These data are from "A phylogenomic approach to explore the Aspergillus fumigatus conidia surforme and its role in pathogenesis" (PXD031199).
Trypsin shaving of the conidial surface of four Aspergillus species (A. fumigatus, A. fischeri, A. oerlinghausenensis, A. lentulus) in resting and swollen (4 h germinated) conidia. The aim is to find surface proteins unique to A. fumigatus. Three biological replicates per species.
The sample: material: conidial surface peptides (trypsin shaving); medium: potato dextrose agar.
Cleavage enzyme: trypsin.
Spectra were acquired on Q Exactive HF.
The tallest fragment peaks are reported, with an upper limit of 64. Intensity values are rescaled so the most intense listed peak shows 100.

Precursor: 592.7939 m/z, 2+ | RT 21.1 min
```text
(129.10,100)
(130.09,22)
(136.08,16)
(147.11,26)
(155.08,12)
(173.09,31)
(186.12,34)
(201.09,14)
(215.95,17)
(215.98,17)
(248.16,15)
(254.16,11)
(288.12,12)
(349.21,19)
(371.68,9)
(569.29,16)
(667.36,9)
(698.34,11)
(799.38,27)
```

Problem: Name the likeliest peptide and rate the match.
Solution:
1. AEGKTEGYTTK (99%)

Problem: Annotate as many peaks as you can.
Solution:
y1-H2O: 129.10
y1-NH3: 130.09
imm(Y): 136.08
y1: 147.11
a2: 173.09
GK internal: 186.12
b2: 201.09
y2: 248.16
TEG internal: 288.12
y3: 349.21
y5: 569.29
y6: 698.34
y7: 799.38

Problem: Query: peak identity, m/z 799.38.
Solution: Peak at m/z 799.38, assigned y7: the last 7 residues (TEGYTTK), charge 1+.